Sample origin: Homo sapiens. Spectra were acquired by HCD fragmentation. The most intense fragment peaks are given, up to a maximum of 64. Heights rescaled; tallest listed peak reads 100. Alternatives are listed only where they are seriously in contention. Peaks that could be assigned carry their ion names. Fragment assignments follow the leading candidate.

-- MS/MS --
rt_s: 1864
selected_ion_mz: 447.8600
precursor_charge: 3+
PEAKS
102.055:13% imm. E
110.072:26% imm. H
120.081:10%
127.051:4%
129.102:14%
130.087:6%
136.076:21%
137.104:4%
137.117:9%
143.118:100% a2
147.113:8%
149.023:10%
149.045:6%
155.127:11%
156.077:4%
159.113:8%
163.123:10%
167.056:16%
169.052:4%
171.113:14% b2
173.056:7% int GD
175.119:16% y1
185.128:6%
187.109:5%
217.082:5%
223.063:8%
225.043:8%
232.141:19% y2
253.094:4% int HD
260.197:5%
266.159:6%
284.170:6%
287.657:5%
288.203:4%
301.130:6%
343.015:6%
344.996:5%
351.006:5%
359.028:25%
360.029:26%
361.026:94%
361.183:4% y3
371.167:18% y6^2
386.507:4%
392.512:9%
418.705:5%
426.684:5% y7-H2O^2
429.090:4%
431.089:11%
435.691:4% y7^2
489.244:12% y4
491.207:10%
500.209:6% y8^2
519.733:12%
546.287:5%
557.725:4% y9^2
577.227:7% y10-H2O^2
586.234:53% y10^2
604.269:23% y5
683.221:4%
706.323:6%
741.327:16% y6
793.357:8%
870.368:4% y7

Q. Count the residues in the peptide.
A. 12 amino acid residues.

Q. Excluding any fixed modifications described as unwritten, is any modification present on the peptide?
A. Modifications to report: none.

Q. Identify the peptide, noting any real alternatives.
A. GIGDEEHDQEGR, confident

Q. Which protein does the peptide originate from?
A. DNA repair nuclease/redox regulator APEX1 (APEX1, P27695), residues 145 to 156.

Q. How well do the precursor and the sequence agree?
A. Theory gives m/z 447.8604; the error is then -0.8 ppm.

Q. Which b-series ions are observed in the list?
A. b2.